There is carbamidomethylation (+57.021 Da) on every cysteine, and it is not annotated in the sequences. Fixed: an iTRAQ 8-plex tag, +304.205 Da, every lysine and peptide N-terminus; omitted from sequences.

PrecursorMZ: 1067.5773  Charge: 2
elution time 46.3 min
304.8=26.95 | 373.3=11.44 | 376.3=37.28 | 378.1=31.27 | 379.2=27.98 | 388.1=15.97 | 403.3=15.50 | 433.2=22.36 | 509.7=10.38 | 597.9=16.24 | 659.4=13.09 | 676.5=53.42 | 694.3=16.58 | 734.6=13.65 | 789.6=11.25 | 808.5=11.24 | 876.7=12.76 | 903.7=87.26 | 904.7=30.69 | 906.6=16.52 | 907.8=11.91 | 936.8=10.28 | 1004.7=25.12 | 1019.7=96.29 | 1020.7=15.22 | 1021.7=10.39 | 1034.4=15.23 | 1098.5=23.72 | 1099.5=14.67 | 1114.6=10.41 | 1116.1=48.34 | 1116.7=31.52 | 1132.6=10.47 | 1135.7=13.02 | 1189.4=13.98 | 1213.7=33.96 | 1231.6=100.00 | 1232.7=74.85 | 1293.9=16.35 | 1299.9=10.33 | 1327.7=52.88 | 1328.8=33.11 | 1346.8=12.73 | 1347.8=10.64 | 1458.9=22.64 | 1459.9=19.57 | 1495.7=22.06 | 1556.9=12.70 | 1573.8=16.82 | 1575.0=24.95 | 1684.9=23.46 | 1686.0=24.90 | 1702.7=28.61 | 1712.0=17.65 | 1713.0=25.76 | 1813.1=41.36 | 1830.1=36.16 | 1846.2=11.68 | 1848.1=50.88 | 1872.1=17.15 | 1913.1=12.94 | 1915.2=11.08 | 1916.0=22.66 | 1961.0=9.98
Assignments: y(3) at 403.3, y(5) at 694.3, y(7) at 906.6, y(8) at 1019.7, y(10) at 1231.6, y(12) at 1458.9, y(13) at 1573.8, b(1) at 433.2, b(3) at 676.5, b(4) at 789.6, b(5) at 903.7, b(9) at 1327.7, y(13)-NH3 at 1556.9, y(14)-NH3 at 1684.9, b(3)-NH3 at 659.4, b(7)-NH3 at 1098.5, b(5) isotope at 904.7, y(8) isotope at 1020.7, b(7)-NH3 isotope at 1099.5, y(10) isotope at 1232.7, b(9) isotope at 1328.8, y(12) isotope at 1459.9, y(14)-NH3 isotope at 1686.0
Proposed peptide: QQDLNPDLVLQYDIR
ID confidence: confident
PTMs: only the fixed ones; Formula: C87[13C]7H152N25[15N]O30; Calculated monoisotopic mass: 2133.1373 Da; Error: +1.3 ppm; Explained intensity: 49%; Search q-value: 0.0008; Stretches of unproven order: P6-D7, Q11-Y12, D13-R15

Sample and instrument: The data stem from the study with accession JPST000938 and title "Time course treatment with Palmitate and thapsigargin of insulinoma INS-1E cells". The sample originates from Rattus rattus. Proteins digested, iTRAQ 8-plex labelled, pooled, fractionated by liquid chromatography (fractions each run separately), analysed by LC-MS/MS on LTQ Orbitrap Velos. Enzymatic digestion was performed using trypsin. The instrument was LTQ Orbitrap Velos, and the fragmentation method was CID. Fragment m/z values are accurate only to about 0.5.